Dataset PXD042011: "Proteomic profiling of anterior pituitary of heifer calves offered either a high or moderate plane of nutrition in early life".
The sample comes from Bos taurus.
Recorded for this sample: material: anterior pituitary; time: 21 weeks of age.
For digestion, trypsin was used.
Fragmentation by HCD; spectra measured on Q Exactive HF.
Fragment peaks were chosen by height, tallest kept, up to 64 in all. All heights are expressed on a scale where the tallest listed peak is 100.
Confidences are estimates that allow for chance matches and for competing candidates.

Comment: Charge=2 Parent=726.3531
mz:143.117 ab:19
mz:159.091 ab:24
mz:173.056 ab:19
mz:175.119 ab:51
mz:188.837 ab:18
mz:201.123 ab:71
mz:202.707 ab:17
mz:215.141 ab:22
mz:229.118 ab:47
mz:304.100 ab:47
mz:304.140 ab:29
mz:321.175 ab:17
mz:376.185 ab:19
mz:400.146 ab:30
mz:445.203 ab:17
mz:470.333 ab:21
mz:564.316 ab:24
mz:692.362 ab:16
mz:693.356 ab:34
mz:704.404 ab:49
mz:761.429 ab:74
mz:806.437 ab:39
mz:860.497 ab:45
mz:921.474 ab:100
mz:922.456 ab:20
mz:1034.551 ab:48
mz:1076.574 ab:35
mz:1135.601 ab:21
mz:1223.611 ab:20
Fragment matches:
- 175.119: y1
- 564.316: y4
- 693.356: y5
- 806.437: y6
- 921.474: y7
- 1034.551: y8
- 1135.601: y9
- 173.056: b2
- 400.146: b5-H2O
Plausible peptides:
1) DGSGTLDLEEFLR 0.99
Molecular formula: C62H98N16O24 | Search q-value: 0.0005 | Protein: Calcyphosin (CAPS, Q0VCC0) | Location: 72-84 | Protein's organism: Bos taurus